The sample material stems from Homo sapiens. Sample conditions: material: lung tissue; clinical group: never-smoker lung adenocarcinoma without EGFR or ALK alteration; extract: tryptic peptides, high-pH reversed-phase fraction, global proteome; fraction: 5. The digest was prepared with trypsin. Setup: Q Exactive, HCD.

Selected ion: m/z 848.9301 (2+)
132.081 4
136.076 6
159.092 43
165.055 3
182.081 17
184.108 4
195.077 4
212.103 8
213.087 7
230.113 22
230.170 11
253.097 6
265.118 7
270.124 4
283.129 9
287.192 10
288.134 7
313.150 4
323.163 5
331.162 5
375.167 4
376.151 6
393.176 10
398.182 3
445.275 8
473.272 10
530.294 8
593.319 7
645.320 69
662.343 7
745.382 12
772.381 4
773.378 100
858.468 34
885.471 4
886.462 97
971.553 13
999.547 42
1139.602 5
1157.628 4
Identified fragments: 182.081 y1 +Y, 283.129 y2 +T, 287.192 b1 +(tmt)-G, 473.272 b2 +W, 530.294 b3 +G, 645.320 b4 +D, 773.378 b5 +Q, 886.462 b6 +L, 999.547 b7 +I, 265.118 y2-H2O, 393.176 y3-H2O, 445.275 a2, 745.382 a5, 858.468 a6, 971.553 a7, 212.103 internal TQ-H2O, 230.113 internal TQ, 270.124 internal WT-H2O, 288.134 internal WT, 313.150 internal TQT-H2O, 331.162 internal TQT, 136.076 immonium Y, 159.092 immonium W, 230.170 cleaved tag
Ranked matches:
1. (tmt)-GWGDQLIWTQTY [99%]
PTMs: a TMT 6/10/11-plex tag on the N-terminus
Elemental formula: C77[13C]4H114N17[15N]O22
Precursor error: -0.2 ppm
Intensity explained: 88%
Bond coverage: 9 of 11
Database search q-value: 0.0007
Order not shown by the fragments: W8-Q10